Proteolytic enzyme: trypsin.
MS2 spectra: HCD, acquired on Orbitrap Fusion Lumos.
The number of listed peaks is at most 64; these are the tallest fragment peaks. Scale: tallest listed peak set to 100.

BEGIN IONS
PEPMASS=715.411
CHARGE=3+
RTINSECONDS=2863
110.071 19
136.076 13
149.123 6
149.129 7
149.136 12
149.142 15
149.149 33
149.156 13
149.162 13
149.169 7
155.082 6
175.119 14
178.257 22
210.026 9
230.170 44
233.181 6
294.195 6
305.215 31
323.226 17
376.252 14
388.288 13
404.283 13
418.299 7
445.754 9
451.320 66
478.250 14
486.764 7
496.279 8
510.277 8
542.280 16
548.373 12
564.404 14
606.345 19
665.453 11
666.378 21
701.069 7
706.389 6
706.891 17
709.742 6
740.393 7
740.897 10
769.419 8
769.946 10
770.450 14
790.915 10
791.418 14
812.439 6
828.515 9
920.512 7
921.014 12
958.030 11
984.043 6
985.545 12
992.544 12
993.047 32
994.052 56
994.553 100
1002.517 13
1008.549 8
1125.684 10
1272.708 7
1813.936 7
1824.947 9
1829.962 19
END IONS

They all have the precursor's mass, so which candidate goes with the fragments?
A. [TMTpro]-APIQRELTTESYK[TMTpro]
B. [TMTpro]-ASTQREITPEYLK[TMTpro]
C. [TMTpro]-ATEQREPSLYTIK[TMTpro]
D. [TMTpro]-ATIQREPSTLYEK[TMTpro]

Candidate C, [TMTpro]-ATEQREPSLYTIK[TMTpro]. How many b and y ions match? 2 for A, 4 for B, 12 for C and 2 for D.

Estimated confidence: 99%
Peaks accounted for: 451.320 = y1+; 564.404 = y2+; 665.453 = y3+; 828.515 = y4+; 1125.684 = y7+; 769.946 = y10++; 376.252 = b1+; 606.345 = b3+; 445.754 = b5++; 510.277 = b6++; 740.393 = b10++; 790.915 = b11++; 1002.517 = b6-NH3+; 709.742 = prec-NH3+++; 136.076 = Y immonium; 305.215 = intact tag; 740.897 = b10++ 13C; 770.450 = y10++ 13C; 791.418 = b11++ 13C